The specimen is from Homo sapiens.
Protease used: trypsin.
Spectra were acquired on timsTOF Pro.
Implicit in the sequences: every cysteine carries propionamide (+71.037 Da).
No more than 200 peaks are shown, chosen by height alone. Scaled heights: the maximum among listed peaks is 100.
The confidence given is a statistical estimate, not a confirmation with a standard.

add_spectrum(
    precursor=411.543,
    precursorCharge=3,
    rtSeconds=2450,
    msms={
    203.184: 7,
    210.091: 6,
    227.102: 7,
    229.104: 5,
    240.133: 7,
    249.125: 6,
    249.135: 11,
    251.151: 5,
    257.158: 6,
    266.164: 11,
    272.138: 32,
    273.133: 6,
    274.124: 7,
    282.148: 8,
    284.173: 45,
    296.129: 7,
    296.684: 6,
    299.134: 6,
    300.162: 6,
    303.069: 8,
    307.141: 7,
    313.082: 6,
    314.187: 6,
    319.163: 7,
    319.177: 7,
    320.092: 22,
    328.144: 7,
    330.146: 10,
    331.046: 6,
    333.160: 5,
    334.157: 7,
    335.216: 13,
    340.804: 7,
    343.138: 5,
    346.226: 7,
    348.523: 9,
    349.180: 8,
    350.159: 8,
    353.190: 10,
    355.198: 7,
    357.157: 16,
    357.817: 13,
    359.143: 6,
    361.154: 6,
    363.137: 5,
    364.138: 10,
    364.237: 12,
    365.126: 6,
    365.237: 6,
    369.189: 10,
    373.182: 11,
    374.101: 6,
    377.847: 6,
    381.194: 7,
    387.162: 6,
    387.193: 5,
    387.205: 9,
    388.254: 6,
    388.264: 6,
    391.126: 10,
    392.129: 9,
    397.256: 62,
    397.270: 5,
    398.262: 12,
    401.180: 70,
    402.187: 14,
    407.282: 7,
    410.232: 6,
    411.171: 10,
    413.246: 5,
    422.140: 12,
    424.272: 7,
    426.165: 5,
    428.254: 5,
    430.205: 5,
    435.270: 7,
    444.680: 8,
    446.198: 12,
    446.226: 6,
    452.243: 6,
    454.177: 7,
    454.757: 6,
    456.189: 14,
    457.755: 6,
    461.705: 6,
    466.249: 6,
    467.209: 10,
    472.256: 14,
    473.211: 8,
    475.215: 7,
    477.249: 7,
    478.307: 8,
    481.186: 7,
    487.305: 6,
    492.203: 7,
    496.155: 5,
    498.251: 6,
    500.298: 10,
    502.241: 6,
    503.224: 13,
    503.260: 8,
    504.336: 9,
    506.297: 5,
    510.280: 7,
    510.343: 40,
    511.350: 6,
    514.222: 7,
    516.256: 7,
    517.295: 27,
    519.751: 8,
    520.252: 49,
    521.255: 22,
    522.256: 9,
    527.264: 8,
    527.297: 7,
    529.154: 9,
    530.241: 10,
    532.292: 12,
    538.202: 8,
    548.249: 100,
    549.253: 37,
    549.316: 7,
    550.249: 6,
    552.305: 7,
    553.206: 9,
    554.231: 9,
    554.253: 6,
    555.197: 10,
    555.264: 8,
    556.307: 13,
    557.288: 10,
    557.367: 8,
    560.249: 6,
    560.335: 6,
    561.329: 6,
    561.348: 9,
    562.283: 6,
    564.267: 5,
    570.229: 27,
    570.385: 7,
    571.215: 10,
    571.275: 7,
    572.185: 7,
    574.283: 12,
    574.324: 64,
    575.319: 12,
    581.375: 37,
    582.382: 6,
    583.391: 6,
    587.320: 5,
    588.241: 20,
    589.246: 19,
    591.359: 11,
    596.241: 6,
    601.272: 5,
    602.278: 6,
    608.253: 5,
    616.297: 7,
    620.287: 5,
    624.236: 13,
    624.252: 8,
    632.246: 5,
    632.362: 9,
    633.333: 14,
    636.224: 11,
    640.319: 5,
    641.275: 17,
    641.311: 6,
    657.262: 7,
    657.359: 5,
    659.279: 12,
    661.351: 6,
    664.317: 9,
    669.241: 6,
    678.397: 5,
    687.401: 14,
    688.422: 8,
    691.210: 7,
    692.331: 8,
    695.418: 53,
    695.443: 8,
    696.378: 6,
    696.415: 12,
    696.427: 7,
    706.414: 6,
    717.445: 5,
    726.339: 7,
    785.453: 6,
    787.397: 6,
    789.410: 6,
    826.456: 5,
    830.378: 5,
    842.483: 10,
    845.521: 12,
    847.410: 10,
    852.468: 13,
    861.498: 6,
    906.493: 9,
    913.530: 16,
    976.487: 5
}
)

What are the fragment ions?
ion	m/z
y2	284.17
y3	397.26
y4	510.34
y5	581.38
y6	695.42
y7	842.48
y8	913.53
b3	320.09
b4	391.13
b5	538.20
y2-18	266.16
y6-17	678.40
b6-64	588.24
b7-64	659.28
a4	363.14
internal-LIH	364.24
internal-ALIH	435.27
internal-LIH M+1	365.24
y3 M+1	398.26
y4 M+1	511.35
y5 M+1	582.38

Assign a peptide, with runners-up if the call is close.
DGM[Oxidation]AFNALIHK
How sure: 99%

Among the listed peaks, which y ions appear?
y2, y3, y4, y5, y6, y7 and y8.

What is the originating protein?
Spectrin beta chain, non-erythrocytic 1 (SPTBN1, Q01082), residues 204 to 214.

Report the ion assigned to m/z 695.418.
m/z 695.418 is assigned as y6, that is, the last 6 residues (NALIHK), charge 1+.